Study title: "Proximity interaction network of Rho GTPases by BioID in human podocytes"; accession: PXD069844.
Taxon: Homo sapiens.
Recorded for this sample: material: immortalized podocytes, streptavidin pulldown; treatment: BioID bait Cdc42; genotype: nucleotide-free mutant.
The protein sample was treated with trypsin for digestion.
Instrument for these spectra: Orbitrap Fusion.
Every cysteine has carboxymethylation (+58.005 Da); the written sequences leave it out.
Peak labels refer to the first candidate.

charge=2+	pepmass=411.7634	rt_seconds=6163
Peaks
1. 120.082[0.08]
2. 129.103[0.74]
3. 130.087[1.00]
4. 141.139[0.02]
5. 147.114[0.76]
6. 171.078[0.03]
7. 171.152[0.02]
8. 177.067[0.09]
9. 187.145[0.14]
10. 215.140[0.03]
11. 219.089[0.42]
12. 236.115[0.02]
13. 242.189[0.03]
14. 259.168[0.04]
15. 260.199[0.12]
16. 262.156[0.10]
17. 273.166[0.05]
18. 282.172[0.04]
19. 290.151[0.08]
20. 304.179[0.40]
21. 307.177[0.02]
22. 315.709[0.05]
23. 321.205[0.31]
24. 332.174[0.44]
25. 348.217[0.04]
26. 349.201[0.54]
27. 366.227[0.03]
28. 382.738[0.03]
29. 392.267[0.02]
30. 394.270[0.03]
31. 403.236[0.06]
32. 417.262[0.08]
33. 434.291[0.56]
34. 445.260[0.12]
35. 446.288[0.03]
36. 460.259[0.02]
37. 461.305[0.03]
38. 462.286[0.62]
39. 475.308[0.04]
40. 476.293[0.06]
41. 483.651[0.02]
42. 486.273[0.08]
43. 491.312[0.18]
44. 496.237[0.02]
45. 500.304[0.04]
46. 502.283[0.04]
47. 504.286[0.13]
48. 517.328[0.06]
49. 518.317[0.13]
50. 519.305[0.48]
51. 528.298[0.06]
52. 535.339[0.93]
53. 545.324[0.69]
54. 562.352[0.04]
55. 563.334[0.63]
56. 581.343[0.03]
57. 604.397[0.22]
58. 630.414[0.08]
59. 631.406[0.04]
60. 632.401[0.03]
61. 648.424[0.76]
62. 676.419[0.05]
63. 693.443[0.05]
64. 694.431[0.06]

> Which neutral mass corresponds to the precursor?
(m/z − 1.00728) × 2 = 821.512 Da.

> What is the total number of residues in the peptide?
Length: 7 residues.

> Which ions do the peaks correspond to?
y1 +K = 147.11, y2 +L = 260.20, y5 +HPS = 581.34, y6 +I = 694.43, b2 +KI = 242.19, b5 +HPS = 563.33, b5++ = 282.17, b6 +L = 676.42, y1-H2O = 129.10, y1-NH3 = 130.09, b5-H2O = 545.32, b5-H2O++ = 273.17, a5 = 535.34, a6 = 648.42

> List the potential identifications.
KIHPSLK [90%]